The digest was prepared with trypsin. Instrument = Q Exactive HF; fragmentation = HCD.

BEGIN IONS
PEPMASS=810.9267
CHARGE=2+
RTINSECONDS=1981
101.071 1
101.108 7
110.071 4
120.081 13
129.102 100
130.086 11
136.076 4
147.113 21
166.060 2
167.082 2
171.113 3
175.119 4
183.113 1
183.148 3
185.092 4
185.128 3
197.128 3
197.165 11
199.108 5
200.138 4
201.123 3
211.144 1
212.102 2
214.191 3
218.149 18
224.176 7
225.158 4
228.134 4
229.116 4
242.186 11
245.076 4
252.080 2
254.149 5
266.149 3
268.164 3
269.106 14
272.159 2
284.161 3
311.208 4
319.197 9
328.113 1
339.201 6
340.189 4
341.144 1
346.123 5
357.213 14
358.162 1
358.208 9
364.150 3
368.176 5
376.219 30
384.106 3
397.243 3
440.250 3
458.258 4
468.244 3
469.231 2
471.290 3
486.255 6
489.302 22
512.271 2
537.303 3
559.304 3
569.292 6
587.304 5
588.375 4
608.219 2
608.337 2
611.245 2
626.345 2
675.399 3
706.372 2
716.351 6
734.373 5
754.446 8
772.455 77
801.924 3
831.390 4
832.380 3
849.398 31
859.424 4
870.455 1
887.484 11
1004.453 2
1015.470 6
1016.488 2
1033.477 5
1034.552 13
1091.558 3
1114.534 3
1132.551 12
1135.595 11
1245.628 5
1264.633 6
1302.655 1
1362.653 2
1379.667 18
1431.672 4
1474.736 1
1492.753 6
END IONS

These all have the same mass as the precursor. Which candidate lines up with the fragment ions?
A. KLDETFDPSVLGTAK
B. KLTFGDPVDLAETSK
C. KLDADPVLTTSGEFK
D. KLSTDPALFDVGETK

A, which is KLDETFDPSVLGTAK.

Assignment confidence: 99%
Assignments: 129.102 y(1)-H2O | 772.455 y(8) | 849.398 b(7) | 376.219 y(4) | 489.302 y(5) | 147.113 y(1) | 218.149 y(2) | 1379.667 y(13) | 357.213 b(3) | 1034.552 y(10) | 120.081 Imm-F | 1132.551 b(10) | 887.484 y(9) | 1135.595 y(11) | 242.186 b(2) | 130.086 y(1)-NH3 | 319.197 y(3) | 358.208 y(4)-H2O | 754.446 y(8)-H2O | 101.108 a(1) | 224.176 b(2)-H2O | 1264.633 y(12) | 569.292 b(5)-H2O | 1015.470 b(9)-H2O | 486.255 b(4) | 1492.753 y(14) | 339.201 b(3)-H2O | 734.373 b(6) | 587.304 b(5) | 254.149 internal-LGT-H2O | 1033.477 b(9) | 346.123 internal-DET | 1245.628 b(11) | 200.138 y(2)-H2O | 831.390 b(7)-H2O | 229.116 internal-LD | 458.258 a(4) | 588.375 y(6) | 225.158 b(2)-NH3 | 185.092 internal-PS | 245.076 internal-DE | 340.189 b(3)-NH3 | 214.191 a(2) | 675.399 y(7) | 801.924 p-H2O(2+) | 471.290 y(5)-H2O | 284.161 internal-PSV | 364.150 internal-TFD | 468.244 b(4)-H2O | 397.243 internal-PSVL | 171.113 internal-LG | 1114.534 b(10)-H2O | 266.149 internal-PSV-H2O | 559.304 a(5) | 201.123 y(2)-NH3 | 167.082 internal-PS-H2O | 469.231 b(4)-NH3 | 272.159 internal-LGT | 706.372 a(6) | 1474.736 b(14) | 358.162 internal-LDE | 870.455 y(9)-NH3 | 328.113 internal-DET-H2O | 1302.655 b(12)